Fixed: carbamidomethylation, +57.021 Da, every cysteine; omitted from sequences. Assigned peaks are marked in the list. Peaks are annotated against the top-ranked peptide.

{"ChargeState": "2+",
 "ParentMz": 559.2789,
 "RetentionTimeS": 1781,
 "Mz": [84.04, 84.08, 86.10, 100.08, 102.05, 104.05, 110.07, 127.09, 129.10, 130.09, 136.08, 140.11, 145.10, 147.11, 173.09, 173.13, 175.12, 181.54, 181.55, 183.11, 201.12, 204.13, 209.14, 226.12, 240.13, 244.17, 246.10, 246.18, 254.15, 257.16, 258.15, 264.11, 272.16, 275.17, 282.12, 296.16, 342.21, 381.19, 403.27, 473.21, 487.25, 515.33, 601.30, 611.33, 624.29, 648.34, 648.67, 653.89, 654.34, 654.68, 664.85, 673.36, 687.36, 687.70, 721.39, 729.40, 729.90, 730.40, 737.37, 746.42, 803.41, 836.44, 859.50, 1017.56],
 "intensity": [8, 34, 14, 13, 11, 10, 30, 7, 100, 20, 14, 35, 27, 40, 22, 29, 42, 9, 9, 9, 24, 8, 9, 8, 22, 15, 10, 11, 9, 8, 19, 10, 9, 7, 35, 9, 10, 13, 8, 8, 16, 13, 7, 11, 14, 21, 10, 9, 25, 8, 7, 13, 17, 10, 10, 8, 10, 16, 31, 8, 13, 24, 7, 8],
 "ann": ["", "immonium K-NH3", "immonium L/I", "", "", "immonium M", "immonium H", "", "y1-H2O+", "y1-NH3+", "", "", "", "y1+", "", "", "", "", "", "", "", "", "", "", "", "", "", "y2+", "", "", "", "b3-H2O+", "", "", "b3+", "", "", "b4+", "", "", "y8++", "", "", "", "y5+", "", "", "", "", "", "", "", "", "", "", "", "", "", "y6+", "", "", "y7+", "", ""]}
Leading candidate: GSHVLSCMVK [almost certain]
Elemental formula: C46H80N14O14S2
Calculated monoisotopic mass: 1116.5420 Da
Intensity explained: 38%
Bonds covered: 6 of 9
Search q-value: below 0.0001
Taxon: Homo sapiens

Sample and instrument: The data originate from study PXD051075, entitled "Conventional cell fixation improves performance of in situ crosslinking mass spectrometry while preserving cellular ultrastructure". Species in the dataset: Escherichia coli and Homo sapiens. Recorded for this sample: strain: A549; material: cells; treatment: no fixation; dose: 1 mM labeling reagent; time: 30 min labeling; medium: Ham's F-12K with 10% FBS. Proteins were proteolysed with trypsin. Note that the data were acquired on Orbitrap Eclipse with HCD fragmentation.